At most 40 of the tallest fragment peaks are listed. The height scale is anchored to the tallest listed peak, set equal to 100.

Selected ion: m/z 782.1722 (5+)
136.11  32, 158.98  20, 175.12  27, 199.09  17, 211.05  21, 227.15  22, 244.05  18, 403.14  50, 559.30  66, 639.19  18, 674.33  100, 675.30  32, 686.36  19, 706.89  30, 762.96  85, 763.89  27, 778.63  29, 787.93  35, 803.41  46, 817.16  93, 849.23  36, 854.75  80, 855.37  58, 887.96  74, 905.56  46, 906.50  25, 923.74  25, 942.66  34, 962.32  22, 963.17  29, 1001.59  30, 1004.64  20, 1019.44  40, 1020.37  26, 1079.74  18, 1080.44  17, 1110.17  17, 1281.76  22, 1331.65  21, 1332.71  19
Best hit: ASDDWWEGRHN(deam)GIDGLIPHQYIVVQDTEDGVVER - leaning, 80%
Peaks accounted for:
136.11  32 = immonium Y, 158.98  20 = none, 175.12  27 = y1, 199.09  17 = none, 211.05  21 = none, 227.15  22 = none, 244.05  18 = none, 403.14  50 = y3, 559.30  66 = y5, 639.19  18 = none, 674.33  100 = y6, 675.30  32 = y6+i, 686.36  19 = none, 706.89  30 = b12^2, 762.96  85 = b20^3, 763.89  27 = none, 778.63  29 = parent-18^5, 787.93  35 = none, 803.41  46 = y7, 817.16  93 = b21^3, 849.23  36 = none, 854.75  80 = b22^3, 855.37  58 = none, 887.96  74 = b23^3, 905.56  46 = none, 906.50  25 = none, 923.74  25 = none, 942.66  34 = none, 962.32  22 = b17^2, 963.17  29 = none, 1001.59  30 = none, 1004.64  20 = none, 1019.44  40 = y9, 1020.37  26 = y9+i, 1079.74  18 = b19^2, 1080.44  17 = none, 1110.17  17 = none, 1281.76  22 = b22^2, 1331.65  21 = none, 1332.71  19 = none

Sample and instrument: The origin of the sample is Mus musculus. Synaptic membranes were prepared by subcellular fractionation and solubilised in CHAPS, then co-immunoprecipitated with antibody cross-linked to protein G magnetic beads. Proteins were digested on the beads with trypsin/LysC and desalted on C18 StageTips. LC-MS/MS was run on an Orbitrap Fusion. Recorded for this sample: strain: Swiss; material: brain synaptic membrane fraction; time: postnatal day 15; extract: co-immunoprecipitation, on-bead tryptic digest. Proteolytic enzyme: trypsin. Acquisition: HCD on Orbitrap Fusion. Fragments were measured at unit resolution, so match them within 0.5 m/z.